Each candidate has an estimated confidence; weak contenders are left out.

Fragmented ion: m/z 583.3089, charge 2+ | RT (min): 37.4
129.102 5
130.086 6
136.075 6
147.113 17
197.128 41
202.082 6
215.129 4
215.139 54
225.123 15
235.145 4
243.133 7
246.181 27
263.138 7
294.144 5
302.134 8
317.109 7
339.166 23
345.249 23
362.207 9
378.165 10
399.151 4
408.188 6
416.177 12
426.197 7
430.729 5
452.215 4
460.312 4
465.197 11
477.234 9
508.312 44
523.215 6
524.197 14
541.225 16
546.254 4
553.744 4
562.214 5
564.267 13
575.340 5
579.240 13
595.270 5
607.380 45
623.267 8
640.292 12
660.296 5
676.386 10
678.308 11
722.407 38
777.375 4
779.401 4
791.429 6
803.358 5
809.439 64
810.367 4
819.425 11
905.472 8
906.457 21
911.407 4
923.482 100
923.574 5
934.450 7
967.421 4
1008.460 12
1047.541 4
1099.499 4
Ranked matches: {"ELNSDVYVVK": "firm"}
Modified residues: none
Calculated monoisotopic mass: 1164.6027 Da
Error: +0.5 ppm
Intensity explained: 73%
Cleavages seen: 8 of 9
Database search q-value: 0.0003
Protein's organism: Staphylococcus aureus
Identified fragments: 923.482 y8; 809.439 y7; 215.139 a2; 607.380 y5; 508.312 y4; 722.407 y6; 246.181 y2; 339.166 b3-H2O; 345.249 y3; 906.457 y8-NH3; 147.113 y1; 541.225 b5-H2O; 225.123 b2-H2O; 416.177 internal NSDV; 640.292 b6-H2O; 465.197 internal SDVY; 378.165 internal DVY; 477.234 internal DVYV; 362.207 internal VYV; 302.134 internal SDV; 905.472 y8-H2O; 426.197 b4-H2O; 317.109 internal NSD; 243.133 b2; 263.138 internal VY; 136.075 imm(Y); 791.429 y7-H2O; 202.082 internal NS; 130.086 y1-NH3; 129.102 y1-H2O; 803.358 b7-H2O; 235.145 internal VY-CO

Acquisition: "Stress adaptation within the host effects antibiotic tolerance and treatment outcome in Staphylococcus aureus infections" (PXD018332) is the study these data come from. Sample source (organism): Staphylococcus aureus. Conditions of this sample: extract: insoluble protein fraction, trypsin digest. Proteins were proteolysed with trypsin. Acquired on Q Exactive.